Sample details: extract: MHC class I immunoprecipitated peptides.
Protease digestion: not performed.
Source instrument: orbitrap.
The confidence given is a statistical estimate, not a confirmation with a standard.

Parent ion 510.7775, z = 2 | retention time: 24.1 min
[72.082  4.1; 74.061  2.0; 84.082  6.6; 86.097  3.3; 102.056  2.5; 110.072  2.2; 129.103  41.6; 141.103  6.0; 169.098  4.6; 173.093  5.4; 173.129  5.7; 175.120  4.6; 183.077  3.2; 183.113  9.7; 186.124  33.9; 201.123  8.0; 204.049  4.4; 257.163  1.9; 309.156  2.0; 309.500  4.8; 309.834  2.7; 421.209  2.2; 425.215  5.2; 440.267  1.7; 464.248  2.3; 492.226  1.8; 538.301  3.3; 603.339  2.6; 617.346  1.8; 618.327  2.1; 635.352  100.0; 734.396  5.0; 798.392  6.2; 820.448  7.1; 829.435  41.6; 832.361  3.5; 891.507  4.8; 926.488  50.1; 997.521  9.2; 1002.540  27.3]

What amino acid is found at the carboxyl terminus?
R, that is, arginine.

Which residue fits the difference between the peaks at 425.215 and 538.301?
The observed gap, 113.086, agrees with the residue mass of leucine or isoleucine (L/I), 113.084.

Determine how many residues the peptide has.
The peptide is 9 residues long.

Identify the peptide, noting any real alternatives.
  EAGKPIYSR, 0.99

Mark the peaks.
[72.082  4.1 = unknown; 74.061  2.0 = unknown; 84.082  6.6 = imm(K-17); 86.097  3.3 = imm(L/I); 102.056  2.5 = a1; 110.072  2.2 = unknown; 129.103  41.6 = unknown; 141.103  6.0 = unknown; 169.098  4.6 = unknown; 173.093  5.4 = a2; 173.129  5.7 = unknown; 175.120  4.6 = y1; 183.077  3.2 = b2-18; 183.113  9.7 = unknown; 186.124  33.9 = unknown; 201.123  8.0 = unknown; 204.049  4.4 = unknown; 257.163  1.9 = internal AGK; 309.156  2.0 = unknown; 309.500  4.8 = unknown; 309.834  2.7 = unknown; 421.209  2.2 = unknown; 425.215  5.2 = y3; 440.267  1.7 = unknown; 464.248  2.3 = unknown; 492.226  1.8 = unknown; 538.301  3.3 = y4; 603.339  2.6 = unknown; 617.346  1.8 = y5-18; 618.327  2.1 = y5-17; 635.352  100.0 = y5; 734.396  5.0 = unknown; 798.392  6.2 = unknown; 820.448  7.1 = unknown; 829.435  41.6 = unknown; 832.361  3.5 = unknown; 891.507  4.8 = y8; 926.488  50.1 = unknown; 997.521  9.2 = unknown; 1002.540  27.3 = unknown]